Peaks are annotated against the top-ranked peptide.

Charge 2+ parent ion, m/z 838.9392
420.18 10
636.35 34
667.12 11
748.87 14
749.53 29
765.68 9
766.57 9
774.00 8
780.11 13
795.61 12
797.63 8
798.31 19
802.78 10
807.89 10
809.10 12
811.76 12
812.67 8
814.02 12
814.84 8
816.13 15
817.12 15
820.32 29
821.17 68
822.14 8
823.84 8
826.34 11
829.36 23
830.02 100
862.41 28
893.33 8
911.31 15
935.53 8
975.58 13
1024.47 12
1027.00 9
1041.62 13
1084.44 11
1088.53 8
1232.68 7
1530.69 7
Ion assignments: 420.18: y4; 636.35: y6; 749.53: y7; 862.41: y8; 975.58: y9; 1088.53: y10; 1232.68: y12; 1041.62: b10; 798.31: b8-NH3; 1024.47: b10-NH3; 830.02: precursor-H2O++
Top candidate: QTNTGSLLILSESGEK, probability 99%
PTMs: none; Theoretical neutral mass: 1675.8628 Da; Precursor mass error: +0.6 ppm; Explained intensity: 41%; Bond coverage: 7 of 15; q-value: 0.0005; Taxon: Saccharomyces cerevisiae

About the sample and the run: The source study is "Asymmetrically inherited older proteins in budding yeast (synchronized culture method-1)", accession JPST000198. Species of origin: Saccharomyces cerevisiae. The sample: material: daughter cells; treatment: alpha-factor synchronization; time: one cell cycle after G1 release; fraction: fraction 5. Protein cleavage by trypsin. Instrument | LTQ Orbitrap. Fragment masses are of low resolution, good to about 0.5 m/z.